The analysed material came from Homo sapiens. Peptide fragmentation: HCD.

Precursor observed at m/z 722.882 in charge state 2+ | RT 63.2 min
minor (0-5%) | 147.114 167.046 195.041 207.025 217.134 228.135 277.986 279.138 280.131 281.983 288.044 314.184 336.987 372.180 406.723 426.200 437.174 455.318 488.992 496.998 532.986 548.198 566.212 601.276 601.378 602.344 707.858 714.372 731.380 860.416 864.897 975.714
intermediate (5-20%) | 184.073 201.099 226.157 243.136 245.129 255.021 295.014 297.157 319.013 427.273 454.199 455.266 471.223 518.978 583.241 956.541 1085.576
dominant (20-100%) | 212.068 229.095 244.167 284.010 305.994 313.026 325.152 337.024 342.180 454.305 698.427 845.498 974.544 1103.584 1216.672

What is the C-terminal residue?
Lysine, i.e. K.

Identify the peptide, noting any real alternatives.
- NNLEEFPFPLPK (confidence 99%)

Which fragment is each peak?
147.114 is y1, 201.099 is a2, 212.068 is b2-NH3, 217.134 is int FP-CO, 226.157 is y2-H2O, 228.135 is int NL, 229.095 is b2, 243.136 is int LE, 244.167 is y2, 245.129 is int FP, 314.184 is a3, 325.152 is b3-NH3, 342.180 is b3, 372.180 is int LEE, 454.199 is b4-NH3, 454.305 is y4, 455.266 is int PFPL, 471.223 is b4, 583.241 is b5-NH3, 601.378 is y5, 698.427 is y6, 714.372 is p-NH3^2, 845.498 is y7, 974.544 is y8, 1085.576 is y9-H2O, 1103.584 is y9, 1216.672 is y10

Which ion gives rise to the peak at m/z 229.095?
Ion: b2. m/z: 229.095. Corresponds to the first 2 residues (NN), charge 1+.